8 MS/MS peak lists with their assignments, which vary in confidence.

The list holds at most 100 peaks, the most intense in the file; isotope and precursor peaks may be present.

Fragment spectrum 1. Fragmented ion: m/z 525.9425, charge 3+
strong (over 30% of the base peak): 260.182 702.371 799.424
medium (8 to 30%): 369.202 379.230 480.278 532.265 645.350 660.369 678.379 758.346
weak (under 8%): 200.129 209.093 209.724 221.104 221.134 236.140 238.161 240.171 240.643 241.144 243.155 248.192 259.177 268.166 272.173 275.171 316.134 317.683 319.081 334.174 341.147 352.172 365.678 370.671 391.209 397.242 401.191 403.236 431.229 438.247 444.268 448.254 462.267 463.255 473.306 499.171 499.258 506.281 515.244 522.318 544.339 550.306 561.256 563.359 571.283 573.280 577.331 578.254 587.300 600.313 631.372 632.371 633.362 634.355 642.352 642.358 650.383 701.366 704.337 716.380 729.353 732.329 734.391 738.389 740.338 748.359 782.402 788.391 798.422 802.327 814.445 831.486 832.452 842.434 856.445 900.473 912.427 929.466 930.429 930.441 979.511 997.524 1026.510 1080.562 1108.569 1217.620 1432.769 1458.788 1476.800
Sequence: R[+6.0201]ASAGTPSLSAGVS[+79.9663]PK[+4.0251] 70%
Assignments: 248.192 = y2, 473.306 = y5-98, 544.339 = y6-98, 550.306 = b6, 571.283 = y5, 631.372 = y7-98, 632.371 = y7-98 isotope, 704.337 = b15-18^2, 716.380 = b8-18, 729.353 = y7, 734.391 = b8, 831.486 = y9-98, 842.434 = y8, 929.466 = y9

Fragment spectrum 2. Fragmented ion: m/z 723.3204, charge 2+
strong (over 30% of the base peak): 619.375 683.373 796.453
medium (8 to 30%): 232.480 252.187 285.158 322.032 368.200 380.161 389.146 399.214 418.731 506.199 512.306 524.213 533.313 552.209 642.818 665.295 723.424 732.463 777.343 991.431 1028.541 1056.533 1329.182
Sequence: GDFS[+79.9663]YIGNLM[+15.9949]TK[+4.0251] 99%
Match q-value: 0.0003
Assignments: 252.187 = y2, 285.158 = int(IGN), 389.146 = b4-98, 512.306 = y4, 552.209 = b5-98, 619.375 = y6-64, 665.295 = b6-98, 683.373 = y6, 796.453 = y7, 1028.541 = y9-98

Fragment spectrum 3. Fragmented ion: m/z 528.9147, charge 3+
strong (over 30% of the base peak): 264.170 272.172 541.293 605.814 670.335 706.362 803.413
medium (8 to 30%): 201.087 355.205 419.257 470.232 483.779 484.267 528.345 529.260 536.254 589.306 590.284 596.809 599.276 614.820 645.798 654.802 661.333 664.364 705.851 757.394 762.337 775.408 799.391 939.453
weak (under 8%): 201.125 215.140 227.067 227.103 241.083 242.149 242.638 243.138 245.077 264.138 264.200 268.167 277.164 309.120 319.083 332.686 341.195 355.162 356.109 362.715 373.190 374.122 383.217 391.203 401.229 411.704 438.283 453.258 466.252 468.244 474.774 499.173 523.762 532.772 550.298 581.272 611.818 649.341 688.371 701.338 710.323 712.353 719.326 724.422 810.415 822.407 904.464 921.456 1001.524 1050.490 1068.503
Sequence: IS[+79.9663]R[+6.0201]DEVSLEDSSR[+6.0201] 85%; or ISR[+6.0201]DEVS[+79.9663]LEDSSR[+6.0201] 5%
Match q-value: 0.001
Assignments, taking the likeliest candidate: 227.103 = y4-17^2, 268.167 = y2, 355.205 = y3, 470.232 = y4, 581.272 = y5-18, 589.306 = b5-98, 599.276 = y5, 688.371 = b6-98, 712.353 = y6, 775.408 = b7-98, 799.391 = y7

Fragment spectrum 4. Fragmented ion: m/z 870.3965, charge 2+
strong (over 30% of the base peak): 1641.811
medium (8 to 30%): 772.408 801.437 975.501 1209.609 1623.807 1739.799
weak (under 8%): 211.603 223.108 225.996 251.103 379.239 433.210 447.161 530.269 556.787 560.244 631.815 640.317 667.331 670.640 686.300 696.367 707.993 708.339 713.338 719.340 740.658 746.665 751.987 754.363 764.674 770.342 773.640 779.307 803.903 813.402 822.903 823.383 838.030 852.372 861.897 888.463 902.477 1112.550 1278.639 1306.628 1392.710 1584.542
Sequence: SYIS[+79.9663]PHSSPSHTPTR[+6.0201] 99%
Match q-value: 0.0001
Assignments: 223.108 = a2, 251.103 = b2, 379.239 = y3, 433.210 = b4-98, 530.269 = b5-98, 556.787 = y10^2, 667.331 = b6-98, 696.367 = y13-98^2, 754.363 = b7-98, 801.437 = y7, 861.897 = parent-17^2, 888.463 = y8, 975.501 = y9, 1112.550 = y10, 1209.609 = y11, 1278.639 = y12-98

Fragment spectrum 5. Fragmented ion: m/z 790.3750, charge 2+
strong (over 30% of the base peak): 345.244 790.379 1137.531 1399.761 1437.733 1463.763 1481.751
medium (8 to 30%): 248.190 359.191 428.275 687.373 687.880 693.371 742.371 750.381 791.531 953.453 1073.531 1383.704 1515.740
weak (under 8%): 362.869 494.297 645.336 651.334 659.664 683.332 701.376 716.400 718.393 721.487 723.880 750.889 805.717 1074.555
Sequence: R[+6.0201]QEM[+15.9949]ESGITT[+79.9663]PPK[+4.0251] 65%; or R[+6.0201]QEM[+15.9949]ESGIT[+79.9663]TPPK[+4.0251] 10%
Assignments, taking the likeliest candidate: 248.190 = y2, 345.244 = y3, 359.191 = int(SGIT), 428.275 = y4-98, 790.379 = parent^2, 953.453 = b8, 1137.531 = b10-98

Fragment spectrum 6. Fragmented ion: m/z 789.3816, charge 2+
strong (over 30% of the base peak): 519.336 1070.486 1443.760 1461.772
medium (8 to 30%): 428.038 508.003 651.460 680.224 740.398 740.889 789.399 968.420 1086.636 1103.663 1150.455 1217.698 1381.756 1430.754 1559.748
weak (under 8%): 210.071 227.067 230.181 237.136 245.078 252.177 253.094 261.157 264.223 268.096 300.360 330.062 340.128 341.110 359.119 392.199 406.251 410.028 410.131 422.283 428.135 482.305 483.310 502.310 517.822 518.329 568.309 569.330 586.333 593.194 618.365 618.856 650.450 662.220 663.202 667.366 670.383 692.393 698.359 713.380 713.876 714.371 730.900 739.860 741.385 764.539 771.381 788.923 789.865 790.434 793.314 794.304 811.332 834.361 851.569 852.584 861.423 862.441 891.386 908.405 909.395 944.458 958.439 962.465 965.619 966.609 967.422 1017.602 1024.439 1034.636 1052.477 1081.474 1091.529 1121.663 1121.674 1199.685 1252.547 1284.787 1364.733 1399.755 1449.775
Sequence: EDNSS[+79.9663]NSLK[+4.0251]PGLAR[+6.0201] 95%
Assignments: 227.067 = b2-18, 245.078 = b2, 252.177 = y2, 341.110 = b3-18, 359.119 = b3, 422.283 = y4, 428.135 = b4-18, 483.310 = y9^2, 502.310 = y5-17, 517.822 = y10-98^2, 519.336 = y5, 618.365 = y12-98^2, 651.460 = y6, 740.398 = parent-98^2, 764.539 = y7, 851.569 = y8, 965.619 = y9, 1034.636 = y10-98, 1121.663 = y11-98

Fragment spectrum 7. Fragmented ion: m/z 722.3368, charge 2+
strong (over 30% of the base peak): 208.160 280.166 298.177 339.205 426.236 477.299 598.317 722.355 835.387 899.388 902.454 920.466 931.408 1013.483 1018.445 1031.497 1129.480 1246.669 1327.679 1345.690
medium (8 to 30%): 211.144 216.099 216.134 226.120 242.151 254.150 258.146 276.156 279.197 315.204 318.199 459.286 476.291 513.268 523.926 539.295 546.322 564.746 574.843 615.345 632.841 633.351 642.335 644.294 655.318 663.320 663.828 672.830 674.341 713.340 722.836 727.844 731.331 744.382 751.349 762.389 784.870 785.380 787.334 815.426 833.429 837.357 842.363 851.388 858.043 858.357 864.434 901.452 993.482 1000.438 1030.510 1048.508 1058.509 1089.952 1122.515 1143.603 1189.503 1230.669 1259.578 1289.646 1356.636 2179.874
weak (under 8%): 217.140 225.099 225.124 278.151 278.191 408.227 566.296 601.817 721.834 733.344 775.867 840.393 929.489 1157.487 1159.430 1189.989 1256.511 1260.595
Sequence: SPLQSAESS[+79.9663]PTAGK[+4.0251] 95%
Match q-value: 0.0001
Assignments: 208.160 = y2, 279.197 = y3, 280.166 = b3-18, 298.177 = b3, 339.205 = int(PLQ), 408.227 = b4-18, 426.236 = b4, 459.286 = y5-18, 477.299 = y5, 513.268 = b5, 546.322 = y6-98, 564.746 = y11-18^2, 566.296 = b6-18, 633.351 = y7-98, 644.294 = y6, 713.340 = b7, 731.331 = y7, 762.389 = y8-98, 833.429 = y9-98, 842.363 = y8-18, 920.466 = y10-98, 931.408 = y9, 1000.438 = y10-18, 1018.445 = y10, 1129.480 = y11-17, 1259.578 = y12, 1356.636 = y13

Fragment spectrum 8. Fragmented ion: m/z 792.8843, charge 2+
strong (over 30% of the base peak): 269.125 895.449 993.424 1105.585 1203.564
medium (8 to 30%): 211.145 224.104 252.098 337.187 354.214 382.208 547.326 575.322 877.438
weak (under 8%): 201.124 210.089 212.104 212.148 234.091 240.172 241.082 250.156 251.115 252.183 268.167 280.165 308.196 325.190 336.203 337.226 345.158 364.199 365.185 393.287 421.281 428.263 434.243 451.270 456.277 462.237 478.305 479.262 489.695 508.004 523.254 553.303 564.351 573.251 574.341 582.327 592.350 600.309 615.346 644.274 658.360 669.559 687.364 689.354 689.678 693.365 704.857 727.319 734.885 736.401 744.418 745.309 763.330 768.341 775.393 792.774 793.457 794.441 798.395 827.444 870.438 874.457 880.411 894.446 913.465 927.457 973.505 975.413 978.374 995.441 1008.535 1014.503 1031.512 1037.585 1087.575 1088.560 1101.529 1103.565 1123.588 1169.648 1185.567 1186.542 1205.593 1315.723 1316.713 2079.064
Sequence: NGPLPIPSEGS[+79.9663]GFTK[+4.0251] 98%
Assignments: 211.145 = int(PL), 212.148 = int(PL) isotope, 251.115 = b3-18, 252.098 = b3-17, 268.167 = int(GPL), 269.125 = b3, 308.196 = int(PLP), 354.214 = a4, 364.199 = b4-18, 365.185 = b4-17, 382.208 = b4, 421.281 = int(PLPI), 451.270 = a5, 456.277 = y4, 462.237 = b5-17, 479.262 = b5, 564.351 = a6, 574.341 = b6-18, 575.322 = b6-17, 592.350 = b6, 658.360 = y13-98^2, 798.395 = y8-98, 895.449 = y9-98, 975.413 = y9-18, 993.424 = y9, 1008.535 = y10-98, 1031.512 = b11-98, 1105.585 = y11-98, 1186.542 = y11-17, 1203.564 = y11, 1315.723 = y13-98

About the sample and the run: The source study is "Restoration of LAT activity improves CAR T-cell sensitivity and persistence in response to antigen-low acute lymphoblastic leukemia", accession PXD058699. Sample organism: Homo sapiens. Proteins were digested with trypsin. Instrument: Q Exactive HF-X. Charge deconvolution was applied to those fragments whose charge was readable.